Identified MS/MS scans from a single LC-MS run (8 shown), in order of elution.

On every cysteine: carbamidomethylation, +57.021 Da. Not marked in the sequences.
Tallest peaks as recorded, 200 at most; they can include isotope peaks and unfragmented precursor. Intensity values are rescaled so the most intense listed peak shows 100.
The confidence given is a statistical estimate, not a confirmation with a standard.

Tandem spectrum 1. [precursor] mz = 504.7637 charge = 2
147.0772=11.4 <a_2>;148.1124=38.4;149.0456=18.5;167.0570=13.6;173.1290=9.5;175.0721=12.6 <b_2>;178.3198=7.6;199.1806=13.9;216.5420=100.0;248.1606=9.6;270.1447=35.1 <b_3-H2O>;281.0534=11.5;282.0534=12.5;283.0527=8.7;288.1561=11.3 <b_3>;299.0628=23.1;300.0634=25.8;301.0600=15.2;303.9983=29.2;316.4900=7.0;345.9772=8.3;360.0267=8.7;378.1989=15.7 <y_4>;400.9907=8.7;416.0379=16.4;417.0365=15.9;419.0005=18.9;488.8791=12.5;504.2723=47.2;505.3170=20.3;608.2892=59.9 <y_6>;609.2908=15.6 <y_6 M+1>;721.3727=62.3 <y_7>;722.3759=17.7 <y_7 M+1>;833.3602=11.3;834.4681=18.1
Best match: SSIITESSGK
Chance of being right: 90%
Other possibilities: n/a

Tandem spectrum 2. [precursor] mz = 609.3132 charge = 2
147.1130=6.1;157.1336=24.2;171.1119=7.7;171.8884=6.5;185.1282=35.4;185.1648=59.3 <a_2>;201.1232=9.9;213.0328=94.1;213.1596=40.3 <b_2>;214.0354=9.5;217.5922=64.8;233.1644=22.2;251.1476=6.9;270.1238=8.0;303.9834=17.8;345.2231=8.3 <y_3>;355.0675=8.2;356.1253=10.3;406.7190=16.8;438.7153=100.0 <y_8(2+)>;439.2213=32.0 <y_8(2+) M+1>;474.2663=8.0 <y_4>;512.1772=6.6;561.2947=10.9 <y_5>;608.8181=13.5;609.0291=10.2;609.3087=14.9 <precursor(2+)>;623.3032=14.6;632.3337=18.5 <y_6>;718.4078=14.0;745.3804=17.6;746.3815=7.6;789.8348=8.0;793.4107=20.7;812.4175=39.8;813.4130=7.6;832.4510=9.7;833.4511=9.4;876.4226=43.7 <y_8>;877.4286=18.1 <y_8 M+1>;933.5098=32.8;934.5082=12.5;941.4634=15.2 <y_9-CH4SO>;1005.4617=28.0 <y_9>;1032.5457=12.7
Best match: VIEPM(+15.99)ASEGLR
Chance of being right: 99%
Other possibilities: n/a

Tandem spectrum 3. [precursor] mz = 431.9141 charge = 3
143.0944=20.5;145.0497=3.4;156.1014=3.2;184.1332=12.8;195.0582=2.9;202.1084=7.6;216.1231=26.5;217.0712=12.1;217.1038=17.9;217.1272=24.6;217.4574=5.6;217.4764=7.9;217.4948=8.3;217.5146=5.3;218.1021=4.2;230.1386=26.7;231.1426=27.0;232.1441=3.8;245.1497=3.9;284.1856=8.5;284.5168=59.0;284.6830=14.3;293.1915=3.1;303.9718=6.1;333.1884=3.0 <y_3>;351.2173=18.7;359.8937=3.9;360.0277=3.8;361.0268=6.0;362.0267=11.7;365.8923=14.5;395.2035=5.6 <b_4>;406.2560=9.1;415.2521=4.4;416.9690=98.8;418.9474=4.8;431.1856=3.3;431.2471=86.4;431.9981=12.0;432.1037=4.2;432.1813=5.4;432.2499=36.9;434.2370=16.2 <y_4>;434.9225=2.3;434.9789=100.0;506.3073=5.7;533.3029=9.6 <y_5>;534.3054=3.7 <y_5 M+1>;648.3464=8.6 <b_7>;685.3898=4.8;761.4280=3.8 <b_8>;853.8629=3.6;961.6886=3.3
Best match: SHGLPVGIVTSAR
Chance of being right: 90%
Other possibilities: n/a

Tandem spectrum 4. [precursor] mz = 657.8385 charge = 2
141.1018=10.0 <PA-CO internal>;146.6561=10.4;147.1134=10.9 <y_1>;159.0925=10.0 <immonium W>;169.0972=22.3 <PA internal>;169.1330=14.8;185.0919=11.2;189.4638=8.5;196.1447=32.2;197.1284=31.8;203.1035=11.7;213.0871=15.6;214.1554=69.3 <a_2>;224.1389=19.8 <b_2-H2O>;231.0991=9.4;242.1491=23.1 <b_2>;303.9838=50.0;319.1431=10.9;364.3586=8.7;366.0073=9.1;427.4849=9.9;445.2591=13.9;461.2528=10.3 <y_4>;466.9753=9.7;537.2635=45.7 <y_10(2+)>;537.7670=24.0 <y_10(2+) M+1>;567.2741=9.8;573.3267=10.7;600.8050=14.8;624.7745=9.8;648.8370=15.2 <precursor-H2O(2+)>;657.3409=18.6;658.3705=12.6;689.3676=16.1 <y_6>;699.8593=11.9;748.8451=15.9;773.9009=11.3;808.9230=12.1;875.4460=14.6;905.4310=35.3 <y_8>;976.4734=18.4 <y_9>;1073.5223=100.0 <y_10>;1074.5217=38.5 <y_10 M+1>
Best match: QLPASELDAWGK
Chance of being right: 99%
Other possibilities: n/a

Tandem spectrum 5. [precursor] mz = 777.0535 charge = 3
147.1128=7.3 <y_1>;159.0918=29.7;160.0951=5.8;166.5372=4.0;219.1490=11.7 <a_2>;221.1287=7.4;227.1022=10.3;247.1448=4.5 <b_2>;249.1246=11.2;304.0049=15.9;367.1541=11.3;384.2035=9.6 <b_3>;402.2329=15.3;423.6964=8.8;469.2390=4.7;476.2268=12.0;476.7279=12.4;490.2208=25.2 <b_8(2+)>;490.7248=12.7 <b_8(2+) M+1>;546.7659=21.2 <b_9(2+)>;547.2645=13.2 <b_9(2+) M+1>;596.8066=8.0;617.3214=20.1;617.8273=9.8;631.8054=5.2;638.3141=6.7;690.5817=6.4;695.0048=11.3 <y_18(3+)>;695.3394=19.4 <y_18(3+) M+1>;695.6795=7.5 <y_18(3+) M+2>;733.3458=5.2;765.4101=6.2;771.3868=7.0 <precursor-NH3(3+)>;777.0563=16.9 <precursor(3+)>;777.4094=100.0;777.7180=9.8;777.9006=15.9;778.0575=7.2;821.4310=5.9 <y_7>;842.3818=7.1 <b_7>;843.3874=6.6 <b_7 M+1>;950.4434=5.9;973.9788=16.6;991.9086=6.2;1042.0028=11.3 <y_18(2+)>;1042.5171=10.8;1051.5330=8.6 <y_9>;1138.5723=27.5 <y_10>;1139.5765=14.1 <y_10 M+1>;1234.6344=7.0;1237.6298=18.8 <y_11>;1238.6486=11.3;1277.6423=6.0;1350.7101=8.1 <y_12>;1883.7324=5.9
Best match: FVHSENQHLVSTEALDFLDK
Chance of being right: 90%
Other possibilities: n/a

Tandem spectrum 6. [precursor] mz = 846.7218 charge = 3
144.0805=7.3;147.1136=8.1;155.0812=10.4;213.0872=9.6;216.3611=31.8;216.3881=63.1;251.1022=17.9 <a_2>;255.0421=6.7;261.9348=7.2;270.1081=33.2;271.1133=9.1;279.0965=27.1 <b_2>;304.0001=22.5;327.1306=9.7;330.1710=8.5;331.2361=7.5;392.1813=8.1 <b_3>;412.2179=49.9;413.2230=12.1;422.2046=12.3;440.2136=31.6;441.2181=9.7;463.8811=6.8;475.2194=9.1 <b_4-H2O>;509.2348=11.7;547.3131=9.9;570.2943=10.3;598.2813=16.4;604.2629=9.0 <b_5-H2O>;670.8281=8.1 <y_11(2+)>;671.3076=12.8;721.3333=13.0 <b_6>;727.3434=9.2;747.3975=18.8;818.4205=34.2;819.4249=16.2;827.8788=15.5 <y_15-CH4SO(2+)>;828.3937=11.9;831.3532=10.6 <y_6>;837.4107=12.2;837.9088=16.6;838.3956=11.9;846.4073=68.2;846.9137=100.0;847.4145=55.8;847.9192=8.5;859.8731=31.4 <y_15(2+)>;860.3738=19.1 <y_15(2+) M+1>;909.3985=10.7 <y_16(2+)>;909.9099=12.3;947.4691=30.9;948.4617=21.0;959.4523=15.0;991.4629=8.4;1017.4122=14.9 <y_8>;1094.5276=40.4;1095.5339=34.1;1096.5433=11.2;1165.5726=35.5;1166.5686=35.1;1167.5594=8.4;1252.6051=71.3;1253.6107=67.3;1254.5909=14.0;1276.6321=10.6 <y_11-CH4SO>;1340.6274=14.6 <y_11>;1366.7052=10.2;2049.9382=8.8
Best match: DYITEVVGSSM(+15.99)PLIGEHQM(+15.99)EDR
Chance of being right: 90%
Other possibilities: n/a
Probable co-eluting peptide: GPDGLSAFEAAESEAIK [z=2] - y_1 = 147.1136, b_2 = 155.0812, b_3 = 270.1081, b_4 = 327.1306, y_3 = 331.2361, b_5 = 440.2136, b_7 = 598.2813, y_8 = 818.4205, y_9 = 947.4691, y_11 = 1165.5726, y_12 = 1252.6051

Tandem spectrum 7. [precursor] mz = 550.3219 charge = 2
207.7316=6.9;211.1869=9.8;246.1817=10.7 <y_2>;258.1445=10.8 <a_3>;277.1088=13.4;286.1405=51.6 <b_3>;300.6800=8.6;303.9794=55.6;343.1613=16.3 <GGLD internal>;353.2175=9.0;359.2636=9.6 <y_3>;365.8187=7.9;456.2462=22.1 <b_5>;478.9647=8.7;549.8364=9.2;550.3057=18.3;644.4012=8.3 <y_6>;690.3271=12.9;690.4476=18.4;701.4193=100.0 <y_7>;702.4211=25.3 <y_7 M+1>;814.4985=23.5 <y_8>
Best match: GDLIGGLDIVK
Chance of being right: 99%
Other possibilities: n/a

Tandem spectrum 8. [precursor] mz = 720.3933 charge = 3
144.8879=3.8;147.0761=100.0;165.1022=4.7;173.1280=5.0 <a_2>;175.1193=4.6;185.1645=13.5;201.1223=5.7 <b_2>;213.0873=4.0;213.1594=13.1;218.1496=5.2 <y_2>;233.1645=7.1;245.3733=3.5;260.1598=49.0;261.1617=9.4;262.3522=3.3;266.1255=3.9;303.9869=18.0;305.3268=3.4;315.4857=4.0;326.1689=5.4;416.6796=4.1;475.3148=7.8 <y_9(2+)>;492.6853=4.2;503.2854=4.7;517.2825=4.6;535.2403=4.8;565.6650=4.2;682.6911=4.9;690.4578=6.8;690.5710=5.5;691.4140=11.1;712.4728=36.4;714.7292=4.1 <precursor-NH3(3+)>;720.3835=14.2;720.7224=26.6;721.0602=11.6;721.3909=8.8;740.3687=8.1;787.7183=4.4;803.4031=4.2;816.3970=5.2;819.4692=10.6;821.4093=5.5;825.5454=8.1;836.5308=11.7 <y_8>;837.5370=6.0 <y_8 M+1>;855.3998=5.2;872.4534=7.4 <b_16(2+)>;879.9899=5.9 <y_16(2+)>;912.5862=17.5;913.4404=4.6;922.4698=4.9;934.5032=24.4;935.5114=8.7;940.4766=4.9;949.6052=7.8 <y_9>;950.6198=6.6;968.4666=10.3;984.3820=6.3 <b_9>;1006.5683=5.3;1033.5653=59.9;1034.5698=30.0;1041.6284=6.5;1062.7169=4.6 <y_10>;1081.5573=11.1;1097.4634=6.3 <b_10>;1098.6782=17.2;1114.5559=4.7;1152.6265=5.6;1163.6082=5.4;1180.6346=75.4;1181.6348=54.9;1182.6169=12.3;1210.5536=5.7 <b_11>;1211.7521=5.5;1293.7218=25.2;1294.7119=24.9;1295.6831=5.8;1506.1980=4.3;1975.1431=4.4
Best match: ISEAHDEDSLILGHLLVVAK
Chance of being right: 90%
Other possibilities: n/a

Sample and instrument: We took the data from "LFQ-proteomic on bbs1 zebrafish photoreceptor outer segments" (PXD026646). Sample origin: Danio rerio. Study of the role of Bbs1/BBSome in zebrafish photoreceptor outer segment protein composition. Outer segments were mechanically isolated and sucrose-gradient enriched from adult (5 month) zygotic bbs1 mutants and wild-type sibling controls (4 pooled samples each) and analysed by label-free quantitative proteomics. Digestion of the proteins employed trypsin. Precursors were fragmented using HCD; instrument: Q Exactive HF.